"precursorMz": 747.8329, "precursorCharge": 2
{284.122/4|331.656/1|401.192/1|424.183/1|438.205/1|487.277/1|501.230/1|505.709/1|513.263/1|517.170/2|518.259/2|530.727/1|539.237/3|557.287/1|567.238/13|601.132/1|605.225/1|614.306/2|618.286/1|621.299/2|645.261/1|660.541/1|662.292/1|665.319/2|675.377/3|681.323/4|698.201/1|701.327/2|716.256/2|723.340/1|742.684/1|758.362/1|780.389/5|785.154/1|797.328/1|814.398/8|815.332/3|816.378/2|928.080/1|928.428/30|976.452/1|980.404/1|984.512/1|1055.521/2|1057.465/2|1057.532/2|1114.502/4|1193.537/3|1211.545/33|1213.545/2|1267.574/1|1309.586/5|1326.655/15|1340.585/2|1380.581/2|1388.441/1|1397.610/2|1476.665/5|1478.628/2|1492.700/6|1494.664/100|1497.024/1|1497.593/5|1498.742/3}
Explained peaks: 557.287 [y5], 614.306 [y6], 701.327 [y7], 758.362 [y8], 928.428 [y10], 1057.465 [y11], 1114.502 [y12], 1211.545 [y13], 1340.585 [y14], 1397.610 [y15], 284.122 [b3], 438.205 [b5], 567.238 [b6], 1193.537 [y13-H2O], 662.292 [y14-NH3^2+], 1380.581 [y15-NH3], 1494.664 [prec]
Putative peptide: PGEPGEP[Oxidation]GGSGPMGPR (90%)
Modifications: oxidation on P7
Bonds covered: 10 of 15
Specificity: one end was not made by the enzyme
Order taken from the database: P7-G8, P12-R16

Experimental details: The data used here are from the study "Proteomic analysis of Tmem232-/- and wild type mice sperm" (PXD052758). The sample was taken from Mus musculus. Recorded for this sample: material: sperm from caudal epididymis; time: 8 weeks old; multiplexed genotypes: Tmem232 knockout and wild type. Proteolysis: trypsin. Mass spectrometer used: timsTOF Pro. Multiply charged fragments may be listed at their singly charged m/z, since the data were charge-deconvoluted.